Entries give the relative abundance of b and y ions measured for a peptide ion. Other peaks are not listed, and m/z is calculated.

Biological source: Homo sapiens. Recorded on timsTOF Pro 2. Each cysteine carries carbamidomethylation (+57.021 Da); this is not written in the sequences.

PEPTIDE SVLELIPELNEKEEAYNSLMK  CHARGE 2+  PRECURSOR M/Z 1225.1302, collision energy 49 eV
429.234 100 b4
478.269 21 y4
542.318 8 b5
655.403 32 b6
755.376 8 y6
1108.625 8 b10
1455.678 20 y12
1697.805 19 y14

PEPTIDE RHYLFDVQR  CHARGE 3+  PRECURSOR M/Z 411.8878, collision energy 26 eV
294.167 31 b2
303.178 22 y2
402.246 64 y3
416.709 7 b6++
457.231 100 b3
466.243 30 b7++
517.273 38 y4
530.272 14 b8++
570.315 20 b4
664.341 36 y5
777.425 11 y6
832.410 14 b6
940.489 14 y7

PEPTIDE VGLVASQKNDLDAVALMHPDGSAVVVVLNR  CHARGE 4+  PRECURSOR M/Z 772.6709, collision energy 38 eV
270.181 10 b3
289.162 31 y2
392.240 20 b8++
402.246 31 y3
440.287 23 b5
501.314 100 y4
506.775 55 b10++
507.309 40 y10++
600.383 47 y5
613.349 23 y12++
699.451 10 y6
783.472 25 b8
798.520 32 y7
839.459 20 y16++
888.993 37 y17++
924.512 23 y18++
982.025 67 y19++
1012.542 11 b10
1038.567 39 y20++
1110.060 32 b22++
1145.578 35 b23++
1153.102 24 y22++
1195.113 48 b24++
1217.150 48 y23++
1225.690 24 y12
1240.653 32 b12
1311.690 13 b13
1324.695 10 y25++
1362.749 21 y13

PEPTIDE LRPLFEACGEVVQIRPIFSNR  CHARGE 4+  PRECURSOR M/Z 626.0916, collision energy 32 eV
367.203 12 y6++
414.242 80 b7++
445.254 60 y7++
480.329 26 b4
494.258 26 b8++
501.796 12 y8++
565.825 100 y9++
587.290 100 b10++
615.359 78 y10++
627.398 73 b5
664.893 36 y11++
756.440 40 b6
757.926 64 y13++
827.477 36 b7
837.941 77 y14++
873.459 45 y15++
1173.572 34 b10
1194.634 11 y20++

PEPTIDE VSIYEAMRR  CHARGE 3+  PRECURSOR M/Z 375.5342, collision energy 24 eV
331.674 63 y5++
413.205 100 y6++
469.747 56 y7++
513.263 57 y8++
662.340 48 y5
825.404 31 y6

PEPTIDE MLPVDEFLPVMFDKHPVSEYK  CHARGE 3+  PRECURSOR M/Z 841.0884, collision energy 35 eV
245.132 55 b2
310.176 27 y2
430.219 24 y7++
494.267 84 y8++
526.251 38 y4
551.780 67 y9++
625.319 10 y5
685.323 39 b6
690.834 28 y11++
722.372 49 y6
788.895 71 y13++
845.437 62 y14++
859.431 27 y7
918.971 24 y15++
983.493 10 y16++
987.526 11 y8
998.507 26 b17++
1041.006 100 y17++
1042.023 21 b18++
1042.528 15 b9
1090.540 28 y18++
1102.553 26 y9
1139.067 46 y19++
1195.609 12 y20++
1419.705 21 b12
1576.783 10 y13

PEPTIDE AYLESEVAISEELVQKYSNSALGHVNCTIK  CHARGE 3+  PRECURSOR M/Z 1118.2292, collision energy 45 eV
235.108 93 b2
348.192 19 b3
361.245 43 y3
477.234 78 b4
564.266 56 b5
600.314 81 y11++
693.309 46 b6
863.415 63 b8
928.467 59 y8
976.499 81 b9
1041.551 20 y9
1112.588 100 y10
1121.050 20 b20++
1145.578 91 y20++
1189.094 50 y21++
1199.620 59 y11
1245.636 50 y22++
1281.155 44 y23++
1330.689 22 y24++
1416.706 20 b26++
1438.727 37 y26++

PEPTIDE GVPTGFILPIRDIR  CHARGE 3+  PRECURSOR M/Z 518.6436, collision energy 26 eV
288.203 75 y2
498.322 36 y8++
571.856 100 y9++
600.367 55 y10++
650.890 49 y11++
699.417 82 y12++
769.468 43 y6
882.552 65 y7
995.636 25 y8

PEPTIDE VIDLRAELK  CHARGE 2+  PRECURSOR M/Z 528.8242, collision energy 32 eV
260.197 34 y2
460.277 18 y4
597.372 70 b5
729.462 15 y6
797.452 62 b7
844.489 100 y7
910.536 31 b8
957.573 54 y8

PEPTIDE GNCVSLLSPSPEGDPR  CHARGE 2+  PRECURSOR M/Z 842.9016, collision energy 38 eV
272.172 69 y2
332.102 48 b3
431.171 18 b4
444.220 40 y4
518.203 37 b5
631.287 47 b6
670.315 40 y6
744.371 19 b7
757.348 46 y7
831.403 22 b8
854.400 43 y8
941.432 100 y9
1015.488 31 b10
1054.516 31 y10
1167.600 38 y11
1241.583 28 b12
1254.632 17 y12
1298.604 19 b13
1353.701 17 y13
1413.631 10 b14
1513.732 33 y14

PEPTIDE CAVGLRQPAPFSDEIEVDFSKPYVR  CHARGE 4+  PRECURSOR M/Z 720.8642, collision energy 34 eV
232.075 19 b2
331.143 15 b3
331.703 43 y5++
393.208 56 b7++
437.251 16 y3
441.734 36 b8++
448.753 31 y7++
477.253 42 b9++
506.267 21 y8++
534.303 100 y4
555.801 41 y9++
620.322 33 y10++
657.350 35 b6
662.398 32 y5
676.864 8 y11++
700.343 21 b13++
741.385 17 y12++
749.430 53 y6
785.409 26 b7
842.415 61 y14++
882.461 30 b8
896.499 17 y7
915.949 7 y15++
953.499 16 b9
964.475 28 y16++
1011.526 15 y8
1050.551 15 b10
1110.594 27 y9
1222.599 7 b22++
1239.637 23 y10
1352.721 7 y11
1596.790 7 y13
1683.822 22 y14

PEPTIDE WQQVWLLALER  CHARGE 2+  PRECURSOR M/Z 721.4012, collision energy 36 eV
315.145 86 b2
417.246 29 y3
443.204 26 b3
488.283 88 y4
542.272 45 b4
601.367 27 y5
714.451 53 y6
728.352 17 b5
841.436 45 b6
900.530 100 y7
954.520 29 b7
999.599 47 y8
1127.657 53 y9
1255.716 35 y10